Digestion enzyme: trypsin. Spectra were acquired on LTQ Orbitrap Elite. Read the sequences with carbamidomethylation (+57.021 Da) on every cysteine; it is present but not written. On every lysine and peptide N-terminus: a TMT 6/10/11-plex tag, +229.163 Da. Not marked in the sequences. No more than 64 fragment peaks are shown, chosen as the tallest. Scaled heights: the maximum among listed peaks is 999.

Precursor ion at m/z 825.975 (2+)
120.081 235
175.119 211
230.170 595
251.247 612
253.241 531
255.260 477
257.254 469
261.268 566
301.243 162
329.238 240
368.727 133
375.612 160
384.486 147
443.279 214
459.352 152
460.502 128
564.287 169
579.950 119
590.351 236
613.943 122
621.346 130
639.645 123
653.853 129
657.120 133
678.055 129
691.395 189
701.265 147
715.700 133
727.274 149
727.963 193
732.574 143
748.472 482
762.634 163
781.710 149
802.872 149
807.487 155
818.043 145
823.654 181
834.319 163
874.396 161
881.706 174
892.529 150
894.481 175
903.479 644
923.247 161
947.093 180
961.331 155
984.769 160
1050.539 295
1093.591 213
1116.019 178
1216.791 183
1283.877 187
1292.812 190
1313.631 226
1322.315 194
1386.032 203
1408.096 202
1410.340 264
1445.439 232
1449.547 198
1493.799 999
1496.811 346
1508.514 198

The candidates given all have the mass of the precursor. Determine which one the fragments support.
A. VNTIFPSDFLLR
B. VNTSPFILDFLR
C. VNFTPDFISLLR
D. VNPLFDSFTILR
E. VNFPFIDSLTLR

C. b and y ions that find a matching peak: 3 for A, 3 for B, 8 for C, 4 for D and 4 for E.

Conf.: 0.99
Assigned peaks: b6 903.479; whole tag 230.170; y6 748.472; b7 1050.539; b1 329.238; b3 590.351; immonium F 120.081; b2 443.279; y1 175.119; b4 691.395; a1 301.243